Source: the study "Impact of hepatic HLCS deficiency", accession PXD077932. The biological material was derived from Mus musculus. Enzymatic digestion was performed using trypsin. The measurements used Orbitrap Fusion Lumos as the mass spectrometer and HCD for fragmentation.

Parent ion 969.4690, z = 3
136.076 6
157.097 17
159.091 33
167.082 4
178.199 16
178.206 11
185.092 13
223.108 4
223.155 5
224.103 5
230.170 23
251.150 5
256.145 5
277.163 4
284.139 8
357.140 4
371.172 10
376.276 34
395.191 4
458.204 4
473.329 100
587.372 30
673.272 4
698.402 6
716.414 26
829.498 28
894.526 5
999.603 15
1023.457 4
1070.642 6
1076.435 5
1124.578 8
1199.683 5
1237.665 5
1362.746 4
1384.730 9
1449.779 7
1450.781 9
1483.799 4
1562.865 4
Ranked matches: {"SPWSM(+15.99)DENLMHISYEAGILENPK(+229.16)": "95%", "SPWSMDENLM(+15.99)HISYEAGILENPK(+229.16)": "5%"}
The fragments leave the site open.
PTMs: oxidation on M5 and a TMT 6/10/11-plex tag on K23 | Chemical formula: C125[13C]4H197N30[15N]O41S2 | Mass error: +0.8 ppm | Backbone bonds with an ion: 15 of 22 | From protein: Argininosuccinate synthase (Ass1, P16460) | Species: Mus musculus | Precursor neutral mass: 2905.385 Da
Marked peaks, assuming the first: y1+ (376.276) | y2+ (473.329) | y3+ (587.372) | y4+ (716.414) | y5+ (829.498) | y7+ (999.603) | y8+ (1070.642) | y9+ (1199.683) | y10+ (1362.746) | y11+ (1449.779) | y12+ (1562.865) | b2+ (185.092) | b3+ (371.172) | b4+ (458.204) | b9+ (1076.435) | y4-H2O+ (698.402) | b2-H2O+ (167.082) | a2+ (157.097) | int. HI-CO (223.155) | int. HI (251.150) | int. PW-CO (256.145) | int. PW (284.139) | imm. Y (136.076) | imm. W (159.091) | tag ion (230.170) | y11+ 13C (1450.781)